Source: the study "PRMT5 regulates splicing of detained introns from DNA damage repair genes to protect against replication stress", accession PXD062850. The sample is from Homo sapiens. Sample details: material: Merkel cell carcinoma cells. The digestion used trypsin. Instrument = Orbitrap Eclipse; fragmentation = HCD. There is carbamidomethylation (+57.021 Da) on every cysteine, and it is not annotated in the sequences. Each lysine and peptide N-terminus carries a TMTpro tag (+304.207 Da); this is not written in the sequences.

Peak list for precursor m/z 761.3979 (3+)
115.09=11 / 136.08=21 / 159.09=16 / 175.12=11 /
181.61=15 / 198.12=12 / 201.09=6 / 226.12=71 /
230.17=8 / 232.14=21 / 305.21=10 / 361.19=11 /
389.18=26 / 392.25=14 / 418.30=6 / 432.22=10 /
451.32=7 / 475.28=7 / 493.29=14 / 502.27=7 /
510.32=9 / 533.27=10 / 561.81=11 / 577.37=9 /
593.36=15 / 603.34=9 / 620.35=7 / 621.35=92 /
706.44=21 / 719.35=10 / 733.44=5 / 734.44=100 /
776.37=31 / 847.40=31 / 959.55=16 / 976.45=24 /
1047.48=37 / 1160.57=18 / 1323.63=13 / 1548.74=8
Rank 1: STQIPQYLAEAGWTAEGR
Posterior probability: 0.99
Lower-ranked matches: none
Modified residues: only the fixed ones; Chemical formula: C95[13C]7H157N25[15N]2O32; Error: +2.4 ppm; Intensity explained: 89%; Cleavages seen: 16 of 17; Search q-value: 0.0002; Protein match: Probable ATP-dependent RNA helicase DHX35 (DHX35, Q9H5Z1); Residues: 84-101; Taxon: Homo sapiens
Assigned peaks: 136.08 (Imm-Y), 159.09 (Imm-W), 175.12 (y1+), 198.12 (int PQ-CO), 201.09 (int AE), 226.12 (int PQ), 232.14 (y2+), 305.21 (whole tag), 361.19 (y3+), 389.18 (int PQY), 392.25 (b1+), 432.22 (y4+), 475.28 (b2-H2O+), 493.29 (b2+), 502.27 (int IPQY), 533.27 (y5+), 593.36 (a3+), 603.34 (b3-H2O+), 621.35 (b3+), 706.44 (a4+), 719.35 (y6+), 734.44 (b4+), 776.37 (y7+), 847.40 (y8+), 959.55 (b6+), 976.45 (y9+), 1047.48 (y10+), 1160.57 (y11+), 1323.63 (y12+), 1548.74 (y14+)